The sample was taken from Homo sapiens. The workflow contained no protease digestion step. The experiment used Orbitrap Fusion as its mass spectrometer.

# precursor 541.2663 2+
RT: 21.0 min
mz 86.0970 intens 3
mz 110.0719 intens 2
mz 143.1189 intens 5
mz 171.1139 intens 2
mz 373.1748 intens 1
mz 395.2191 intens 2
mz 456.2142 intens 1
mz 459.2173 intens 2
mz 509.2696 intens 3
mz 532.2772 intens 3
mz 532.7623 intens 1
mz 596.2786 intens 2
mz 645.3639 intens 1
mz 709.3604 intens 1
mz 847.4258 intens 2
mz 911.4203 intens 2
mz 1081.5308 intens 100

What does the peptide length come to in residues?
Residue count: 9.

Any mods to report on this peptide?
Yes - oxidation on M9.

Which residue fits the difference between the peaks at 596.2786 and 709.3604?
The gap is 113.0818, which matches leucine or isoleucine (L/I), residue mass 113.0841.

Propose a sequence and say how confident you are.
GLSDIHHRM(ox) (very high, 99%)

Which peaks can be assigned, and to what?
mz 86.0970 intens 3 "L/I immonium"
mz 110.0719 intens 2 "H immonium"
mz 143.1189 intens 5 "a2"
mz 171.1139 intens 2 "b2"
mz 373.1748 intens 1 "b4"
mz 395.2191 intens 2 "y3-CH4SO"
mz 456.2142 intens 1 "y7++"
mz 459.2173 intens 2 "y3"
mz 509.2696 intens 3 "precursor-CH4SO++"
mz 532.2772 intens 3 "y4-CH4SO"
mz 532.7623 intens 1 "?"
mz 596.2786 intens 2 "y4"
mz 645.3639 intens 1 "y5-CH4SO"
mz 709.3604 intens 1 "y5"
mz 847.4258 intens 2 "y7-CH4SO"
mz 911.4203 intens 2 "y7"
mz 1081.5308 intens 100 "precursor"

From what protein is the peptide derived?
Abasic site processing protein HMCES (HMCES, Q96FZ2), residues 205 to 213.